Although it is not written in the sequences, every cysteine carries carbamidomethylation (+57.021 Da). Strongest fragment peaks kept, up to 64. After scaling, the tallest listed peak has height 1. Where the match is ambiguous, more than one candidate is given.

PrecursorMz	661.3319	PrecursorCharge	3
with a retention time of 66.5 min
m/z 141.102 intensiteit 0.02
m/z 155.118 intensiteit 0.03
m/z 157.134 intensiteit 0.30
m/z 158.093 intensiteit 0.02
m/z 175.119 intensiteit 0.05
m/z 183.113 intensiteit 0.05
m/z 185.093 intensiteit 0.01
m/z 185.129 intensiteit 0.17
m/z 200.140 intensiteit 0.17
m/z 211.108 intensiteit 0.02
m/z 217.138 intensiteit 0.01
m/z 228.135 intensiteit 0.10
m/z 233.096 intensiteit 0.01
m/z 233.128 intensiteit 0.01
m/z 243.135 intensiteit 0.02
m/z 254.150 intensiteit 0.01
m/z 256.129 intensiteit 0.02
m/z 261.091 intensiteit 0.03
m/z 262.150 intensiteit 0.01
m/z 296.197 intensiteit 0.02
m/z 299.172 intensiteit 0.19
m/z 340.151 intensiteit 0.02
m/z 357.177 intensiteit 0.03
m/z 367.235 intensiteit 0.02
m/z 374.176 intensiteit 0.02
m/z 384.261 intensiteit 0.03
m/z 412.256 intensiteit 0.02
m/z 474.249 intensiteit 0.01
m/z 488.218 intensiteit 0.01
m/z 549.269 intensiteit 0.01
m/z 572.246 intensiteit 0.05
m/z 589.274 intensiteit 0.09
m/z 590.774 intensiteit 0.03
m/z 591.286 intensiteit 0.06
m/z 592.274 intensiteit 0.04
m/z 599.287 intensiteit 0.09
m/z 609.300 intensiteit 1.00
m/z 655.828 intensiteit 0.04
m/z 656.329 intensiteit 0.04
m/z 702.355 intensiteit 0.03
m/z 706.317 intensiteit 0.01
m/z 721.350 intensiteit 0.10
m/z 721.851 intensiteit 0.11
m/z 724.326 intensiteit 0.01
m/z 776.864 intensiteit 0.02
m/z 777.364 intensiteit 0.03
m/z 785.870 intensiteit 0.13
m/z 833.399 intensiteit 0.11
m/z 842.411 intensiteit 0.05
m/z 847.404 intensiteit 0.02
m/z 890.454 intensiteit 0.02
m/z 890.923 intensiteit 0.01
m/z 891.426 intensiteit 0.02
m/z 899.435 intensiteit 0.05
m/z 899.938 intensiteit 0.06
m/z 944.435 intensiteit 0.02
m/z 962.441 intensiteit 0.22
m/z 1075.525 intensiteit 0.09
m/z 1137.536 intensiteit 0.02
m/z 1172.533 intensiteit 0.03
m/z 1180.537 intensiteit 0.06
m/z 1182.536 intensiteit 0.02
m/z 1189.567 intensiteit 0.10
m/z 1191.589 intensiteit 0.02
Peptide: ALNIEMLPGYRDPYSSR
Confidence: 0.99
Chemical formula: C87H136N24O27S
Bonds covered: 10 of 16
From protein: Procollagen galactosyltransferase 2 (COLGALT2, Q8IYK4)
Protein positions: 388-404
Species: Homo sapiens
Precursor neutral mass: 1980.974 Da
Order not fixed by the main ion series: A1-L2, P8-R11, P13-S15
Explained peaks:
y1 175.119
y2 262.150
y5 609.300
y6 724.326
y10++ 599.287
y11++ 655.828
y12++ 721.350
y13++ 785.870
y14++ 842.411
y15++ 899.435
b2 185.129
b3 299.172
b4 412.256
y1-NH3 158.093
y5-H2O 591.286
y5-NH3 592.274
y6-H2O 706.317
y10-NH3 1180.537
y10-NH3++ 590.774
y13-H2O++ 776.864
y13-NH3++ 777.364
y15-NH3++ 890.923
a2 157.134
a4 384.261
int LN-CO 200.140
int LN 228.135
int EM-CO 233.096
int IE 243.135
int EM 261.091
int NIE 357.177
int IEM 374.176
int PGYR 474.249
int NIEM 488.218
int PGYRD 589.274
y11++ iso1 656.329
y12++ iso1 721.851
y15-NH3++ iso1 891.426
y15++ iso1 899.938

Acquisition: Taxonomy: Homo sapiens. Enzymatic digestion was performed using trypsin. Ions fragmented via HCD.